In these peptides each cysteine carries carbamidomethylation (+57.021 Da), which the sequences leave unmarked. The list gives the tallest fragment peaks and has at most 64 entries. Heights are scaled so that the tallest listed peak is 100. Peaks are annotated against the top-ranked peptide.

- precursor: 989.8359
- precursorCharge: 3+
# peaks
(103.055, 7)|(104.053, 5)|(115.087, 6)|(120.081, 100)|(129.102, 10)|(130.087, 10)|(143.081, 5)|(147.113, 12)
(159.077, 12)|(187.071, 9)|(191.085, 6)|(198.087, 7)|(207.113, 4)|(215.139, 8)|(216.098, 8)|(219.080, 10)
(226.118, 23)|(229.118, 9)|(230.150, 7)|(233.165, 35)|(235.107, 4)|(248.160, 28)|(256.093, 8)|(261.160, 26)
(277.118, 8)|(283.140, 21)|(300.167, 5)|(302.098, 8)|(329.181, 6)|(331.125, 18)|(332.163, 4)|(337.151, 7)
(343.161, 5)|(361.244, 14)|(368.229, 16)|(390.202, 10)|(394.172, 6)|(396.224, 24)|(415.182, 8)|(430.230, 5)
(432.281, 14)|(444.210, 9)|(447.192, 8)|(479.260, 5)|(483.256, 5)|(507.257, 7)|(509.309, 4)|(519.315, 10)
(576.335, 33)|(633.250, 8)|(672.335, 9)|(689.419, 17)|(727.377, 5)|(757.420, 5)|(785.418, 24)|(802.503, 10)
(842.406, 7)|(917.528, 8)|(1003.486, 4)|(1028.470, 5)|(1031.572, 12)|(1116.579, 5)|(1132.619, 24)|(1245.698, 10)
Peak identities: 104.05 immonium M; 120.08 immonium F; 129.10 y1-H2O; 130.09 y1-NH3; 147.11 y1; 159.08 int(AS); 187.07 int(DA); 191.09 int(SM-CO); 198.09 int(TN-H2O); 207.11 int(SF-CO); 215.14 int(IT); 216.10 int(TN); 219.08 int(SM); 226.12 int(PQ); 229.12 int(LD); 230.15 y2-H2O; 233.17 a2; 235.11 int(SF); 248.16 y2; 261.16 b2; 277.12 int(FE); 283.14 int(PQG); 302.10 int(DAD); 329.18 int(ITN); 331.13 int(TND); 332.16 int(ISM); 343.16 int(NDL); 361.24 y3; 390.20 b3; 396.22 int(PQGI); 415.18 int(LDAD); 432.28 y4; 444.21 int(ITND); 447.19 int(SMLD); 483.26 int(PQGIS); 519.32 y5; 576.34 y6; 672.34 b6; 689.42 y7; 757.42 a7; 785.42 b7; 802.50 y8; 917.53 y9; 1003.49 b9; 1031.57 y10; 1116.58 b10; 1132.62 y11; 1245.70 y12
Putative IDs: {"IFEPQGISMLDADASFITNDLLGSALTK": "99%"}
Mass error: -3.0 ppm
Taxon: Rattus norvegicus
Measured neutral mass: 2966.486 Da
Termini: one end was not made by the enzyme

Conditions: The origin of the sample is Rattus norvegicus. Sample details: method: nanoLC-MS/MS, data-dependent acquisition, label-free. The digestion used trypsin.